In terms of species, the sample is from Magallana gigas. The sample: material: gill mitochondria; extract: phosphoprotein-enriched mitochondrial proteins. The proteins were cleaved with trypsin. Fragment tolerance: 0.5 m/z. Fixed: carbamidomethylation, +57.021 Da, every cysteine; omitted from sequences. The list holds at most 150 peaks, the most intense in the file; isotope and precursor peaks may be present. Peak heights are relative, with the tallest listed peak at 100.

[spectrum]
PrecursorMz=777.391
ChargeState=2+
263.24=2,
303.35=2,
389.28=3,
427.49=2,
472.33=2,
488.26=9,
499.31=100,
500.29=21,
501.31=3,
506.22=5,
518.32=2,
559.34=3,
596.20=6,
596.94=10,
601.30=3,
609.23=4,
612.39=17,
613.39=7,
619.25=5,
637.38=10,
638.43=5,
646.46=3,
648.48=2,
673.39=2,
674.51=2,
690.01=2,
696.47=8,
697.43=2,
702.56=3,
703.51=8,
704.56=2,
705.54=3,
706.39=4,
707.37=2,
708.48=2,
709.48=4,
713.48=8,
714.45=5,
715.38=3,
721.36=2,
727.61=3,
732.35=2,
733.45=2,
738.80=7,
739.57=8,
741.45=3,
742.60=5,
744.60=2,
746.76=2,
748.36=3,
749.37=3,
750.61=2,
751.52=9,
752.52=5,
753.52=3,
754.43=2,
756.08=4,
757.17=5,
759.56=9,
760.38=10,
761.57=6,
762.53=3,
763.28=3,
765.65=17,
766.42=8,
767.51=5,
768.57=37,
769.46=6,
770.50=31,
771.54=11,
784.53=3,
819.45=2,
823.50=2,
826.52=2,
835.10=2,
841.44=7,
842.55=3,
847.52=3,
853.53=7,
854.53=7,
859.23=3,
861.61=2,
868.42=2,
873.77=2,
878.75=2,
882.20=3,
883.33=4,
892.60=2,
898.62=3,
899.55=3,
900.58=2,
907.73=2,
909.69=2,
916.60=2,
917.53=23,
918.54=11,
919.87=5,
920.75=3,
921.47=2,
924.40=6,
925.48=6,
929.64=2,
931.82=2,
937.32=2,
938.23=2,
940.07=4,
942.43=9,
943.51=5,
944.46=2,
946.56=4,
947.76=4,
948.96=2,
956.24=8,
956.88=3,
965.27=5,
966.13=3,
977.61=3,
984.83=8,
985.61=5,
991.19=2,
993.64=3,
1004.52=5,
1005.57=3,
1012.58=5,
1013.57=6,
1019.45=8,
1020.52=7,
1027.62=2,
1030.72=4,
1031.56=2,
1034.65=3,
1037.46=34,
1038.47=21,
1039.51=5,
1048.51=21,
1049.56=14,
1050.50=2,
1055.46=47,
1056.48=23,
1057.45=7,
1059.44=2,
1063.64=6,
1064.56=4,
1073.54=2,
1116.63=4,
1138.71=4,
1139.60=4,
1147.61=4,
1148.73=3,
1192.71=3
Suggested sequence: DFGSVMFGTLPVQR
How sure: near certain, 99%
Other possibilities: n/a
Chemical formula: C70H108N18O20S
Calculated mass: 1552.7708 Da
Share of listed intensity explained: 52%
Precursor neutral mass: 1552.767 Da
Stretches of unproven order: D1-S4, P11-R14
Labelled peaks: b5-H2O+ (488.26), y4+ (499.31), y4+ 13C (500.29), b5+ (506.22), a6+ (609.23), y5+ (612.39), y5+ 13C (613.39), b6-H2O+ (619.25), b6+ or y12-H2O++ (637.38), y6+ (713.48), precursor-H2O++ (768.57), y7+ (770.50), y7+ 13C (771.54), b8+ (841.44), b8+ 13C (842.55), y8-H2O+ (899.55), y8+ (917.53), y8+ 13C (918.54), b9-H2O+ (924.40), b9+ (942.43), b9+ 13C (943.51), b10-H2O+ (1037.46), b10-H2O+ 13C (1038.47), y9+ (1048.51), y9+ 13C (1049.56), b10+ (1055.46), b10+ 13C (1056.48), y10+ (1147.61), y10+ 13C (1148.73)